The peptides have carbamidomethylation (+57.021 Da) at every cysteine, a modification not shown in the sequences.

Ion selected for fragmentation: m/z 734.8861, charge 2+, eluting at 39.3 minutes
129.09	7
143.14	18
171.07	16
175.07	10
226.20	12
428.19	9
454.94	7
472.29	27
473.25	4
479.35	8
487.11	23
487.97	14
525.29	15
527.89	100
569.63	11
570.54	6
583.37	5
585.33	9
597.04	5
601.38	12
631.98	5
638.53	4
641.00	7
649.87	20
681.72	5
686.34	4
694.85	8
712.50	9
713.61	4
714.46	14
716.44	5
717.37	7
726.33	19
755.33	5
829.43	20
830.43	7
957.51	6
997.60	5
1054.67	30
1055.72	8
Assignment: AVEDPKDLEPTVR, 0.99
Modifications: none; Chemical formula: C63H105N17O23; Calculated mass: 1467.7569 Da; Precursor neutral mass: 1467.758 Da; Stretches of unproven order: A1-V2, P10-V12
Assignments: 175.07 y1, 472.29 y4, 601.38 y5, 714.46 y6, 829.43 y7, 957.51 y8, 479.35 y8++, 1054.67 y9, 527.89 y9++, 585.33 y10++, 649.87 y11++, 171.07 b2, 755.33 b7, 997.60 b9, 583.37 y5-H2O, 641.00 y11-H2O++, 143.14 a2, 473.25 y4 M+1, 830.43 y7 M+1, 1055.72 y9 M+1

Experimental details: Species in the dataset: Rhizobium sp. Leaf68 and Sphingomonas sp. Leaf257. Proteins were proteolysed with trypsin. The peptide ions were fragmented by HCD; the mass spectrometer was Orbitrap Fusion. Fragment m/z values are accurate only to about 0.5.